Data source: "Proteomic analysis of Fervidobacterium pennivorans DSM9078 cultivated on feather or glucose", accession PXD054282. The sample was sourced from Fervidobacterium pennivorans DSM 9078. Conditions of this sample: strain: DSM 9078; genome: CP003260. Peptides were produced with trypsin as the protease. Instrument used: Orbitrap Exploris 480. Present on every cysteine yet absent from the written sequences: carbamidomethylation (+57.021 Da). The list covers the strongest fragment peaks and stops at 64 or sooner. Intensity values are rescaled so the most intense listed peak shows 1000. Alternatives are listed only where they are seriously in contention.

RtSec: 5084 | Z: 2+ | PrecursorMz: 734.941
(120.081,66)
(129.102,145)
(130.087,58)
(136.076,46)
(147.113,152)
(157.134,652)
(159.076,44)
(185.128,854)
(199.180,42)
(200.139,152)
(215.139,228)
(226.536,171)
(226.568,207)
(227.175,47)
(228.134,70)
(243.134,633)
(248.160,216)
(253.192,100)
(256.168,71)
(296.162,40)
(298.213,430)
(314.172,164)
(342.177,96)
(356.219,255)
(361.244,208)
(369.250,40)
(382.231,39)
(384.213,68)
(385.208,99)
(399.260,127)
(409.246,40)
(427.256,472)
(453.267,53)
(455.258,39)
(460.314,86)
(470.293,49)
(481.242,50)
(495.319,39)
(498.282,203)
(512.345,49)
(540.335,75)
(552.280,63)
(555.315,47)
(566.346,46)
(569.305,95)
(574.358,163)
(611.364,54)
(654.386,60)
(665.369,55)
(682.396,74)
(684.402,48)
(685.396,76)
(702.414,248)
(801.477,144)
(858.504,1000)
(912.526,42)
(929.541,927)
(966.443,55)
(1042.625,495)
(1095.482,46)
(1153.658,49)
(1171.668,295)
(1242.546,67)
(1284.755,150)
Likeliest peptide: AILELAGVQNVLTK (99%)
Mods: none
Calculated monoisotopic mass: 1467.8661 Da
Share of listed intensity explained: 81%
Bond coverage: 12 of 13
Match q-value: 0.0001
Organism: Fervidobacterium pennivorans
Measured neutral mass: 1467.867 Da
Order not fixed by the main ion series: A1-I2
Peak annotations:
147.113 → y1
248.160 → y2
361.244 → y3
460.314 → y4
574.358 → y5
702.414 → y6
801.477 → y7
858.504 → y8
929.541 → y9
1042.625 → y10
1171.668 → y11
1284.755 → y12
185.128 → b2
298.213 → b3
427.256 → b4
540.335 → b5
129.102 → y1-H2O
130.087 → y1-NH3
684.402 → y6-H2O
1153.658 → y11-H2O
409.246 → b4-H2O
157.134 → a2
399.260 → a4
512.345 → a5
199.180 → IL-CO internal
200.139 → VQ-CO internal
215.139 → LT internal
227.175 → IL internal
228.134 → VQ internal
243.134 → LE internal
296.162 → ELA-H2O internal
314.172 → ELA internal
342.177 → VQN internal
356.219 → ILE internal
455.258 → QNVL internal